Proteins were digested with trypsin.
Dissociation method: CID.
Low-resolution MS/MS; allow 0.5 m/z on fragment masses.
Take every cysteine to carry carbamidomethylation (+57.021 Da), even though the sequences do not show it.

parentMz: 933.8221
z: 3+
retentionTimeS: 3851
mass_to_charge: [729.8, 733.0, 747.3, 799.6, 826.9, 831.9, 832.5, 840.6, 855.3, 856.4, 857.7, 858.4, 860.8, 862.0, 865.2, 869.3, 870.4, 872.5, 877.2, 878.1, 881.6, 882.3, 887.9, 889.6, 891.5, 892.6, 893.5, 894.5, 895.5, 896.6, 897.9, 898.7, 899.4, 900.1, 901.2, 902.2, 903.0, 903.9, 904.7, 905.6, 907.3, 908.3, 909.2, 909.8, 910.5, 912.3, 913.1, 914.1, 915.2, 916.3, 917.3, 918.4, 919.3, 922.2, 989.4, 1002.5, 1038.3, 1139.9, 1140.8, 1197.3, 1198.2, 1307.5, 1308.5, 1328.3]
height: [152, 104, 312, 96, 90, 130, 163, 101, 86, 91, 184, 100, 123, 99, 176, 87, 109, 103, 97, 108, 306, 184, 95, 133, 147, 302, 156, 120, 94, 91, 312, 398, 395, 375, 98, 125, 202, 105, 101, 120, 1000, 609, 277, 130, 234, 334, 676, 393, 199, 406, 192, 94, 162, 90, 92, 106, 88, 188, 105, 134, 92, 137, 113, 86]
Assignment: no confident match
Observed mass: 2798.444 Da